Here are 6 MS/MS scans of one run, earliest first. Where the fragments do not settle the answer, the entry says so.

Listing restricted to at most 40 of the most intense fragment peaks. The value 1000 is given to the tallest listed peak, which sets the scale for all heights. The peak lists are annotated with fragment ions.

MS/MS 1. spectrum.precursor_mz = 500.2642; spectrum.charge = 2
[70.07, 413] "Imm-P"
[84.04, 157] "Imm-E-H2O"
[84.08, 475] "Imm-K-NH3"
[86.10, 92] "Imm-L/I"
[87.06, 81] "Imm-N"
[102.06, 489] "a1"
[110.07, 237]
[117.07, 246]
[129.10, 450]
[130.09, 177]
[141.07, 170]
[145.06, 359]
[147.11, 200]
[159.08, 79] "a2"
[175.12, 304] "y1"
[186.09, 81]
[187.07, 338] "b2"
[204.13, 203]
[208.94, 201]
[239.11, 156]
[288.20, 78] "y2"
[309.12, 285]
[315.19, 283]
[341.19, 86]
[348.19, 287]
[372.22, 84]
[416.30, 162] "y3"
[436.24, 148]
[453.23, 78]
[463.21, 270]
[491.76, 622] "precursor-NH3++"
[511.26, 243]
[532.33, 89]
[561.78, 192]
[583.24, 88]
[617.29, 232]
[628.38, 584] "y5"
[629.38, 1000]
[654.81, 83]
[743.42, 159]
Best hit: EGANPDKIR (0.75)

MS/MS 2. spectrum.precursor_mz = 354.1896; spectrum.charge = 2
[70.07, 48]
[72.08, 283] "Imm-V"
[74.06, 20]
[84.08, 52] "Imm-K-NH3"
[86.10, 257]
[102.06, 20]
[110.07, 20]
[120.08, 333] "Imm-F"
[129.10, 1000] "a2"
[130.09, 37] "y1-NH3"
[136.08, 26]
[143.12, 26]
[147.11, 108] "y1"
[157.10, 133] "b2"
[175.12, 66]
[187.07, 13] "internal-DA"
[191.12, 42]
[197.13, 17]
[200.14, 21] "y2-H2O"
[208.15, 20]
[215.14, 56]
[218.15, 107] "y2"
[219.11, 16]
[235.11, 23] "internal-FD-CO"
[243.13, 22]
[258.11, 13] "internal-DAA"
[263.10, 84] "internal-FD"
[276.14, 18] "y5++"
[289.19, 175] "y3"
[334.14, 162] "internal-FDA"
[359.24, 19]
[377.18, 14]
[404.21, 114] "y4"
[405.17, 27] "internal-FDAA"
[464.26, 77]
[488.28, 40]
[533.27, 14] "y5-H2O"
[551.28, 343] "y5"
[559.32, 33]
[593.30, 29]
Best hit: GVFDAAK (0.90)
Modifications: none | Elemental formula: C32H50N8O10 | Explained intensity: 78% | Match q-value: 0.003

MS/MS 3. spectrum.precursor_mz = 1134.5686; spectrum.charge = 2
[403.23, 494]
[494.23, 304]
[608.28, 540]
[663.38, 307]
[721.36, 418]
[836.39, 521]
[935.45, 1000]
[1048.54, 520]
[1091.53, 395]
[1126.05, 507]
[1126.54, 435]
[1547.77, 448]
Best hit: no confident match

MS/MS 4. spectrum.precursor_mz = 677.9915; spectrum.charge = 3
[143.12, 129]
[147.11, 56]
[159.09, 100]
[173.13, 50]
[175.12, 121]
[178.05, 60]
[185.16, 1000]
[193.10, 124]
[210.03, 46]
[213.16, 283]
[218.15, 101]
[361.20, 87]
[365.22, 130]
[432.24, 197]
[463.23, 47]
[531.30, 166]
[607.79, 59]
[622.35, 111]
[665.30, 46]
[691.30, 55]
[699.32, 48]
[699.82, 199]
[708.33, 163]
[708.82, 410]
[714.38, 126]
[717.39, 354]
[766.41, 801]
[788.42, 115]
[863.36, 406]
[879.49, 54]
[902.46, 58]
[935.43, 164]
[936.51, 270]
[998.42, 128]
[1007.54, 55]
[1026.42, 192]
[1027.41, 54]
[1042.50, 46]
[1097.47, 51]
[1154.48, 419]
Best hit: no peptide assigned

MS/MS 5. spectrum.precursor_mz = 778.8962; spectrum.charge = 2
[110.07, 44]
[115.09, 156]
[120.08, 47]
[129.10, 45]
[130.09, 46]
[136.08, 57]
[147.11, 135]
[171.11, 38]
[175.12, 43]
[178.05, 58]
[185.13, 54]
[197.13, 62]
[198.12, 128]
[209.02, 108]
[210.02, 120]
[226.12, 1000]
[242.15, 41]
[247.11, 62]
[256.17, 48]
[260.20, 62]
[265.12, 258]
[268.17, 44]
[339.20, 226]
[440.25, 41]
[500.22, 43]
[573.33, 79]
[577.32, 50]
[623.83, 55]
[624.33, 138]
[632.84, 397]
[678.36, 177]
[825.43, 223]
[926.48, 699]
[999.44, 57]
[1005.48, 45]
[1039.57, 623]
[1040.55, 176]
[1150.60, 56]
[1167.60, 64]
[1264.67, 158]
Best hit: none found

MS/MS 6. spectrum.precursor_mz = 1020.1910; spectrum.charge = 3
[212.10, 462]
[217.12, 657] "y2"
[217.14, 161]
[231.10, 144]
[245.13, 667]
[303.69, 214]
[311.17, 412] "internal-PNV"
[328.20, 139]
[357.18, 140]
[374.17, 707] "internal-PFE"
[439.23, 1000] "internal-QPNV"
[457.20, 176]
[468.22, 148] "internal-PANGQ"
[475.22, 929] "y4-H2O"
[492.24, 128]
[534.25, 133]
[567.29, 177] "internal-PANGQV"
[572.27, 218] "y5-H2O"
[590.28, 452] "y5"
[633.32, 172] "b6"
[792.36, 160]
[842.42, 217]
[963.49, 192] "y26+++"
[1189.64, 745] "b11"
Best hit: AVADYLTDLKVPANGQVFQPNVQPFETP (0.60)

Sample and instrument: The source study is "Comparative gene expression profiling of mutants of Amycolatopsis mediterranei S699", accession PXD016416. The sample was obtained from Amycolatopsis mediterranei S699. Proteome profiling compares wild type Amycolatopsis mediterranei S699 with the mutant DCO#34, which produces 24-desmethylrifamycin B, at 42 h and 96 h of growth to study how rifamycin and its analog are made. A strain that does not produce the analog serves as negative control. The sample: material: cells. Cleavage enzyme: trypsin. Instrument of acquisition: Q Exactive.